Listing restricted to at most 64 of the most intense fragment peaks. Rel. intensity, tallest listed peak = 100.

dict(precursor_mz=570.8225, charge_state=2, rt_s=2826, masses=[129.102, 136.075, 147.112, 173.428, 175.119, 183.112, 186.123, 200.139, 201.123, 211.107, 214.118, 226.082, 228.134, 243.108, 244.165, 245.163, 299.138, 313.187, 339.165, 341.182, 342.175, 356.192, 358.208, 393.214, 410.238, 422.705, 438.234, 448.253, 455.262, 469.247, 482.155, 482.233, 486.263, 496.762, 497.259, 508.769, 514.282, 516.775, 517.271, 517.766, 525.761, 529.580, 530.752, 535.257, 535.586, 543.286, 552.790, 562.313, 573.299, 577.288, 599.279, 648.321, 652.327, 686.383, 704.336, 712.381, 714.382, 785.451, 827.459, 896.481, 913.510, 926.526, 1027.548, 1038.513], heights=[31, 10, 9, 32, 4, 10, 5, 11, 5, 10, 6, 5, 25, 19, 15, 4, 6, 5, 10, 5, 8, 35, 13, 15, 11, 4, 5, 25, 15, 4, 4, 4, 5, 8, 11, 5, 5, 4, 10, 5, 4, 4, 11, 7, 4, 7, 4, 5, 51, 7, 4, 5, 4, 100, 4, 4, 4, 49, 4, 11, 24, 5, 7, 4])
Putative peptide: INQVLSQNPK (0.99)
Chemical formula: C49H85N15O16 | Precursor error: +0.5 ppm | Cleavages seen: 9 of 9 | Protein match: peptidylprolyl isomerase (tig, A0ABV1D2S4) | Position in protein: 61-70 | Organism: Enterocloster hominis | Neutral mass: 1139.630 Da
Ion assignments:
| m/z | ion |
|---|---|
| 129.10 | y1-H2O |
| 147.11 | y1 |
| 183.11 | internal-LS-H2O |
| 200.14 | a2 |
| 201.12 | internal-LS |
| 211.11 | b2-NH3 |
| 228.13 | b2 |
| 243.11 | internal-NQ |
| 244.17 | y2 |
| 339.17 | b3-NH3 |
| 341.18 | y3-NH3 |
| 342.18 | internal-NQV |
| 356.19 | b3 |
| 358.21 | y3 |
| 438.23 | b4-NH3 |
| 448.25 | y8-H2O++ |
| 455.26 | b4 |
| 486.26 | y4 |
| 514.28 | y9++ |
| 562.31 | p-NH3++ |
| 573.30 | y5 |
| 686.38 | y6 |
| 785.45 | y7 |
| 896.48 | y8-NH3 |
| 913.51 | y8 |
| 1027.55 | y9 |

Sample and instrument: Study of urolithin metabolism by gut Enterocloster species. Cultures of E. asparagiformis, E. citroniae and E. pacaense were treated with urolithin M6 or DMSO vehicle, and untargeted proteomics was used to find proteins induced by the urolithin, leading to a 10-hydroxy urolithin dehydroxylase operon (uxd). The proteins had been digested by trypsin. Measured on Orbitrap Fusion.